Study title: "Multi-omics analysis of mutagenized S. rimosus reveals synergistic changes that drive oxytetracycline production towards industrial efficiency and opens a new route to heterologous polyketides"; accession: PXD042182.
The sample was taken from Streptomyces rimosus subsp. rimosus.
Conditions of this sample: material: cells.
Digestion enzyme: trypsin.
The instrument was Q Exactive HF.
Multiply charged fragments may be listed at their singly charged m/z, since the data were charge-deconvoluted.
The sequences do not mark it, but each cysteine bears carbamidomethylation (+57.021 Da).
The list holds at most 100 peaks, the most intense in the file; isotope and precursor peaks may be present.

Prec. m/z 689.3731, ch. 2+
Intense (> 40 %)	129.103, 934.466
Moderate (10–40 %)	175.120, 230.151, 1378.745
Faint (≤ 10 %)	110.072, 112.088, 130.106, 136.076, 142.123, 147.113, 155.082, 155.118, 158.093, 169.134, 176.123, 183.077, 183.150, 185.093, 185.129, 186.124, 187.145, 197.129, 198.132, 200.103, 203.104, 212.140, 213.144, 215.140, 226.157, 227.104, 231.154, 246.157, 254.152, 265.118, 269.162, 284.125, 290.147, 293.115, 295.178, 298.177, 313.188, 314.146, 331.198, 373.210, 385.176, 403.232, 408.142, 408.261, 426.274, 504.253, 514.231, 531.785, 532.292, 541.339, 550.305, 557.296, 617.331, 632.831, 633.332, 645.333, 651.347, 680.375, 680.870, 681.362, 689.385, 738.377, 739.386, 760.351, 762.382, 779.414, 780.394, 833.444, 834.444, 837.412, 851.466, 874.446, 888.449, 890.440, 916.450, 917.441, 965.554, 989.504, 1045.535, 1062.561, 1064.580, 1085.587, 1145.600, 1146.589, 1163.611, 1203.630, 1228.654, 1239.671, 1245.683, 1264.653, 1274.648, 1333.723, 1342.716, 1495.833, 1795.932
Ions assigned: y1 +R at 175.120 | y2 +D at 290.147 | y3 +I at 403.232 | y4 +F at 550.305 | y5 +T at 651.347 | y6 +E at 780.394 | y7 +G at 837.412 | y8 +P at 934.466 | y9 +K at 1062.561 | y9(2+) at 531.785 | y10 +T at 1163.611 | y11 +T at 1264.653 | y11(2+) at 632.831 | b2 +IT at 215.140 | b5 +TKP at 541.339 | b11 at 1203.630 | y1-17 at 158.093 | y4-18 at 532.292 | y6-18 at 762.382 | y8-18 at 916.450 | y8-17 at 917.441 | y9-17 at 1045.535 | y10-18 at 1145.600 | y10-17 at 1146.589 | b2-18 at 197.129 | b3-18 at 298.177 | b4-18 at 426.274 | a2 at 187.145 | precursor-18(2+) at 680.375 | internal-PG at 155.082 | internal-TT-18 at 185.093 | internal-TT at 203.104 | internal-TK-18 at 212.140 | internal-KP at 226.157 | internal-TK at 230.151 | internal-PGE at 284.125 | internal-TTK-18 at 313.188 | internal-TTK at 331.198 | internal-PGET at 385.176 | immonium R-17 at 112.088 | y1+i at 176.123 | b2-18+i at 198.132 | internal-TK-18+i at 213.144 | internal-TK+i at 231.154 | y11(2+)+i at 633.332 | precursor-18(2+)+i at 680.870
Call: ITTKPGETFIDR
P(correct): 99%
Other possibilities: none
Molecular formula: C61H100N16O20; Explained intensity: 67%; Cleavages seen: 11 of 11; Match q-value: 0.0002; From protein: Potassium-transporting ATPase ATP-binding subunit (kdpB1, A0ABY3YXL4); Taxon: Streptomyces rimosus; Measured neutral mass: 1376.732 Da